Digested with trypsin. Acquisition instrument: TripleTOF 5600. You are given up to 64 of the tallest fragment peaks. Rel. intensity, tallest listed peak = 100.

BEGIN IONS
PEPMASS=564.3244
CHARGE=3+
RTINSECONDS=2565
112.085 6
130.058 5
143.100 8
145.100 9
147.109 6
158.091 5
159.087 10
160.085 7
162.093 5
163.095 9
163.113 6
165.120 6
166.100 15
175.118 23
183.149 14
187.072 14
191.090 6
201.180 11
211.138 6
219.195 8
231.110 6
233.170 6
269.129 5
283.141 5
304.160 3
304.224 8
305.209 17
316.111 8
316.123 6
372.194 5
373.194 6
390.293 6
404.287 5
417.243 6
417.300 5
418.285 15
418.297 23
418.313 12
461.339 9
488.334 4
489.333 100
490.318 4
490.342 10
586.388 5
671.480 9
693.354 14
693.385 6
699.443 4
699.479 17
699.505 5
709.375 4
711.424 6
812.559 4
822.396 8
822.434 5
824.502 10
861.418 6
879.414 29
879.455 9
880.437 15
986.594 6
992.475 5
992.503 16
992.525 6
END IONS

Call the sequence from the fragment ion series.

Since the precursor at m/z 564.3244 has charge 3+, its neutral mass is 1689.951 Da.

Reading from the C-terminal end, the y series starts at water plus a proton (19.018):
y1 175.118: +156.100 = R
y2 304.160: +129.042 = E
y3 417.243: +113.083 = L/I
y5 693.354: +276.111 = perhaps E + F (order unknown)
y6 822.396: +129.042 = E
y7 879.414: +57.018 = G
y8 992.503: +113.089 = L/I
From: last y ion; to: whole peptide (MH+); difference: 698.46 = an unassigned stretch

b ions: N-terminus first, starting mass one proton (1.007):
b1 418.297: +417.290 = L/I with the terminal +304.21
b2 489.333: +71.036 = A
b3 586.388: +97.055 = P
b4 699.479: +113.091 = L/I
b5 812.559: +113.080 = L/I

Result: [+304.2054]-LAPLLGE<gap 276.111>LER, incomplete where a mass is shown. Each L may be isoleucine.

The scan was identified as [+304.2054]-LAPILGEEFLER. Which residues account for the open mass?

EF accounts for the 276.111 gap (calc. 276.111).
Calculated mass 1689.961 Da; observed 1689.951 Da.

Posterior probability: 99%
Fragment matches:
m/z 175.118: y1 +R
m/z 304.160: y2 +E
m/z 417.243: y3 +L
m/z 693.354: y5 +EF
m/z 822.396: y6 +E
m/z 879.414: y7 +G
m/z 992.503: y8 +L
m/z 418.297: b1 +[+304.2054]-L
m/z 489.333: b2 +A
m/z 586.388: b3 +P
m/z 699.479: b4 +I
m/z 812.559: b5 +L
m/z 158.091: y1-NH3
m/z 861.418: y7-H2O
m/z 461.339: a2
m/z 187.072: internal-GE
m/z 316.111: internal-GEE
m/z 112.085: imm R-NH3